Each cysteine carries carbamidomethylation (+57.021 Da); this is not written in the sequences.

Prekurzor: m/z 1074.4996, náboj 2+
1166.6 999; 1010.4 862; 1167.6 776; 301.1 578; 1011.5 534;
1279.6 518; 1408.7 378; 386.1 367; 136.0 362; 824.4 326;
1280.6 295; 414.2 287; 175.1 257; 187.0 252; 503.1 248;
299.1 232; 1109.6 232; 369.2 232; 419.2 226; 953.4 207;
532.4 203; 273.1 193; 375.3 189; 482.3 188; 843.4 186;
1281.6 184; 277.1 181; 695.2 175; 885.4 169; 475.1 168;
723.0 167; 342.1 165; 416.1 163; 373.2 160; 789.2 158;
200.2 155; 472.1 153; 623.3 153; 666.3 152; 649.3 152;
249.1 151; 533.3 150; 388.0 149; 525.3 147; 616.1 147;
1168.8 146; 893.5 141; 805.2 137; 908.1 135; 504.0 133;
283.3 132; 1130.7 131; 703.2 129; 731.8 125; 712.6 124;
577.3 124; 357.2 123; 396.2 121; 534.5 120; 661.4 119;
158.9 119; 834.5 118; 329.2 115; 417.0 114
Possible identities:
#1 GENLYYEIGVGEGTYSGPSR | almost certain
PTMs: none
Formula: C94H138N24O34
Calculated mass: 2146.9807 Da
Error: +1.8 ppm
Share of listed intensity explained: 55%
Bond coverage: 14 of 19
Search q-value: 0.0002
Stretches of unproven order: G1-E2, G13-T14, Y15-S16, G17-S19
Fragment matches: 136.0 immonium Y; 175.1 y(1); 187.0 b(2); 273.1 a(3); 301.1 b(3); 386.1 a(4); 396.2 b(4)-18; 414.2 b(4); 416.1 y(4); 577.3 b(5); 649.3 y(6)-17; 666.3 y(6); 824.4 y(8); 953.4 y(9); 1010.4 y(10); 1011.5 y(10) 13C; 1109.6 y(11); 1166.6 y(12); 1167.6 y(12) 13C; 1279.6 y(13); 1280.6 y(13) 13C; 1408.7 y(14)

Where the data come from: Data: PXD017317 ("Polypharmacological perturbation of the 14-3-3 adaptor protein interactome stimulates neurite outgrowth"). This sample is of Rattus norvegicus origin. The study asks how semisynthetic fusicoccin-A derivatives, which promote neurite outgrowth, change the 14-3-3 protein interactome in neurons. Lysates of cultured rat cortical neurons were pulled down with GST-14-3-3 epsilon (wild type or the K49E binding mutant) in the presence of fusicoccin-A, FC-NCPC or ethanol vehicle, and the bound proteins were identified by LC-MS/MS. Recorded for this sample: material: cortical neuron lysate; time: 7 days in vitro; extract: GST-14-3-3 epsilon pull-down. Digestion of the proteins employed trypsin. Acquisition was done on Orbitrap Fusion. Fragments were measured at unit resolution, so match them within 0.5 m/z.